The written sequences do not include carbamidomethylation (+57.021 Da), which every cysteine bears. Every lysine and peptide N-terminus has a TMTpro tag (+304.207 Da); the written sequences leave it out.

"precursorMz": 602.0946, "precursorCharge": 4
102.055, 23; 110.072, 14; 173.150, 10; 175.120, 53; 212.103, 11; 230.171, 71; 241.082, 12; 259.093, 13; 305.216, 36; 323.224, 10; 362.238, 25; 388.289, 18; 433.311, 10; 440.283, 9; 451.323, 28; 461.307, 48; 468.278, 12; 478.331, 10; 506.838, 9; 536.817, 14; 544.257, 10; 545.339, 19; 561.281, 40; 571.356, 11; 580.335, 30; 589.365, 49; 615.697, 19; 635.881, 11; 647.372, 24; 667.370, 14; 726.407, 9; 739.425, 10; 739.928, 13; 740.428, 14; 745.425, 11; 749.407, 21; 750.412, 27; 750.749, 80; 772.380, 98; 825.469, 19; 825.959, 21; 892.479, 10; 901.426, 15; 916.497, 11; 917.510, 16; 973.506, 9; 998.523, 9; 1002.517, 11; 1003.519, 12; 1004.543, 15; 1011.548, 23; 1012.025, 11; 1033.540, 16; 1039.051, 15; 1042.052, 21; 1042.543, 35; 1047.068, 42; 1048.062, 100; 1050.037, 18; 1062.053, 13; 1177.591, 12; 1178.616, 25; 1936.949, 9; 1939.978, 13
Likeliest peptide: YKGDKEPNPASMR
Reliability: 0.99
Molecular formula: C87[13C]21H176N22[15N]6O30S; Calculated monoisotopic mass: 2404.3355 Da; Matched intensity: 25%; Cleavages seen: 6 of 12; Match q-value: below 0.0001; Protein match: Ral GTPase-activating protein subunit beta (Ralgapb, Q8BQZ4); Taxon: Mus musculus
Peak identities:
- 102.055: immonium E
- 175.120: y1+
- 305.216: tag ion
- 440.283: a1+
- 468.278: b1+
- 536.817: b4++
- 544.257: y5-NH3+
- 545.339: b6+++
- 561.281: y5+
- 615.697: b8+++
- 667.370: y9++
- 772.380: y7+
- 901.426: y8+

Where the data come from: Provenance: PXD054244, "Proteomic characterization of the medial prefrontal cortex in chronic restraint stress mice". Organism: Mus musculus. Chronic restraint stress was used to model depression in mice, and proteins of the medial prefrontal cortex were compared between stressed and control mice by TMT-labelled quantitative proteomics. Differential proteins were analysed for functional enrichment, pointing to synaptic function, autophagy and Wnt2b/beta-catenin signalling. Recorded for this sample: material: medial prefrontal cortex. Digestion protease: trypsin. MS instrument: Orbitrap Fusion Lumos.